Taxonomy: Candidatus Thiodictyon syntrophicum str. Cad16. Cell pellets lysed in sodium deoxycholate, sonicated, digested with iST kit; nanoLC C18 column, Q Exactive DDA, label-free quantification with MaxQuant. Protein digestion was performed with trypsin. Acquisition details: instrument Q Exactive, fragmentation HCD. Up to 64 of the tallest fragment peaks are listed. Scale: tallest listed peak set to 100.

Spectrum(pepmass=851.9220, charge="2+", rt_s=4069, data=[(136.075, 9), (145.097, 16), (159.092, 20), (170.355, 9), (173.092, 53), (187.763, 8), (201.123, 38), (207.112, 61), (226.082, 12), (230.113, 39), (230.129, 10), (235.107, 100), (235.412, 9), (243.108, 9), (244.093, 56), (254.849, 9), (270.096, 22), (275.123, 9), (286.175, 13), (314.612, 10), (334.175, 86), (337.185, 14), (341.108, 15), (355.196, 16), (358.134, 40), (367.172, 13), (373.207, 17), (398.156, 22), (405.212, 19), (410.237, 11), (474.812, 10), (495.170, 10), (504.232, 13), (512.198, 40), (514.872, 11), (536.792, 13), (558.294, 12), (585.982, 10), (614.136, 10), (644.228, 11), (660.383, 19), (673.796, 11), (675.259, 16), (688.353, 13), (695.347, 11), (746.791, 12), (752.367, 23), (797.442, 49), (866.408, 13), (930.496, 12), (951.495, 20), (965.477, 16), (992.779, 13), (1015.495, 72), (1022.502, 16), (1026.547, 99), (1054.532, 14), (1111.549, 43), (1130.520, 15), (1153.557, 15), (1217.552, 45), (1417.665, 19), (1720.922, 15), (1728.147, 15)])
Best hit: TALSLSDPNM[Oxidation]VTYFK 99%
Formula: C76H119N17O25S; Monoisotopic mass: 1701.8284 Da; Precursor mass error: +0.6 ppm; Matched intensity: 22%; Protein: Adenosine kinase (THSYN_07455, A0A2K8U5I3); Position in protein: 185-199; Neutral mass: 1701.829 Da; Stretches of unproven order: T1-A2, P8-V11, T12-K15
Interpreted peaks: 558.294 y4, 1015.495 y8, 1130.520 y9, 1217.552 y10, 1417.665 y12, 173.092 b2, 286.175 b3, 373.207 b4, 688.353 b7, 951.495 y8-CH4SO, 1153.557 y10-CH4SO, 355.196 b4-H2O, 145.097 a2, 136.075 Imm-Y